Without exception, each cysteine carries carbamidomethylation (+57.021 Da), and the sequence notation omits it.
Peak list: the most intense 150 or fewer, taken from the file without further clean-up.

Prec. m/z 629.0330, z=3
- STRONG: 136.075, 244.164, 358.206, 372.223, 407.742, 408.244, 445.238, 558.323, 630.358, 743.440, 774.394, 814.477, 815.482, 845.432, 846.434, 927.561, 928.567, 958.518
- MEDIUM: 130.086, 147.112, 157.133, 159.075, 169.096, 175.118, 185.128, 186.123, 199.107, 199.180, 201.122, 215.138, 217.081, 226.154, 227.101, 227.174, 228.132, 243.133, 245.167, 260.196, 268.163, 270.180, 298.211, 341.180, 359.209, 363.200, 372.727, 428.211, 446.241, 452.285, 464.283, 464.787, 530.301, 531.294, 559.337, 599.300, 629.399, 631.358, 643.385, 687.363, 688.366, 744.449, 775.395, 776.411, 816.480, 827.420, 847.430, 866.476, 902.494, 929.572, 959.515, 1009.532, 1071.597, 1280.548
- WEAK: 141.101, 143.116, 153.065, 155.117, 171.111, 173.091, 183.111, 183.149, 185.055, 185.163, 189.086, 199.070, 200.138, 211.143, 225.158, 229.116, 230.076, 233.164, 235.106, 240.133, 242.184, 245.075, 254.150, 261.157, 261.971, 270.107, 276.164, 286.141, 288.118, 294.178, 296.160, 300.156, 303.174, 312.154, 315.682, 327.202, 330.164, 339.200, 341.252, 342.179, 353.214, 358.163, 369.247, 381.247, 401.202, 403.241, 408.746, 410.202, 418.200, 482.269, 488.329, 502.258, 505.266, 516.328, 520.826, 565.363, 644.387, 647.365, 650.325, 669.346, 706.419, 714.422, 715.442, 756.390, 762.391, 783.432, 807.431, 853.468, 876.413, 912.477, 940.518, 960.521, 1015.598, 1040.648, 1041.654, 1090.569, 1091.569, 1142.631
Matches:
1) KYAPAVIALLASEISNPK [high, 98%]
Share of listed intensity explained: 77% | Protein match: Saposin B-type domain-containing protein (TRIADDRAFT_64206, B3S649) | Location: 176-193
Ion assignments: 774.394 [y7]; 814.477 [b8]; 244.164 [y2]; 845.432 [y8]; 407.742 [b8²⁺]; 927.561 [b9]; 743.440 [b7]; 358.206 [y3]; 445.238 [y4]; 815.482 [b8 iso1]; 846.434 [y8 iso1]; 558.323 [y5]; 372.223 [b7²⁺]; 958.518 [y9]; 136.075 [imm. Y]; 408.244 [b8²⁺ iso1]; 928.567 [b9 iso1]; 147.112 [y1]; 775.395 [y7 iso1]; 464.283 [b9²⁺]; 199.180 [int. LL-CO]; 687.363 [y6]; 744.449 [b7 iso1]; 185.128 [int. IA]; 157.133 [int. IA-CO]; 372.727 [b7²⁺ iso1]; 452.285 [int. PAVIA]; 959.515 [y9 iso1]; 341.180 [y3-NH3]; 201.122 [int. IS]; 268.163 [int. PAV]; 169.096 [int. AP]; 226.154 [y2-H2O]; 130.086 [y1-NH3]; 464.787 [b9²⁺ iso1]; 217.081 [int. SE]; 1071.597 [y10]; 298.211 [int. IAL]; 243.133 [int. EI]; 827.420 [y8-H2O]; 428.211 [y4-NH3]; 227.174 [int. LL]; 847.430 [y8 iso2]; 359.209 [y3 iso1]; 363.200 [b3]; 688.366 [y6 iso1]; 531.294 [b5]; 929.572 [b9 iso2]; 816.480 [b8 iso2]; 446.241 [y4 iso1]; 159.075 [int. AS]; 215.138 [int. EI-CO]; 245.167 [y2 iso1]; 1142.631 [y11]; 381.247 [int. PAVI]; 1040.648 [b10]; 339.200 [int. APAV]; 171.111 [int. AV]; 330.164 [int. SEI]; 369.247 [int. ALLA]; 141.101 [int. AP-CO]; 408.746 [b8²⁺ iso2]; 143.116 [int. AV-CO]; 565.363 [int. PAVIAL]; 1041.654 [b10 iso1]; 312.154 [int. SEI-H2O]; 270.107 [int. ASE-H2O]; 183.111 [int. IS-H2O]; 715.442 [a7]; 520.826 [b10²⁺]; 288.118 [int. ASE]; 240.133 [int. APA]; 756.390 [y7-H2O]; 189.086 [int. SE-CO]; 199.070 [int. SE-H2O]; 960.521 [y9 iso2]; 401.202 [int. LASE]; 235.106 [int. YA]; 315.682 [b6²⁺]

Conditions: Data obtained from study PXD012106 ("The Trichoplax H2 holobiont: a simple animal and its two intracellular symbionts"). The sample originates from Trichoplax sp. H2. Sample conditions: material: whole animals. Protease for the digest: trypsin. These are HCD spectra acquired on Q Exactive.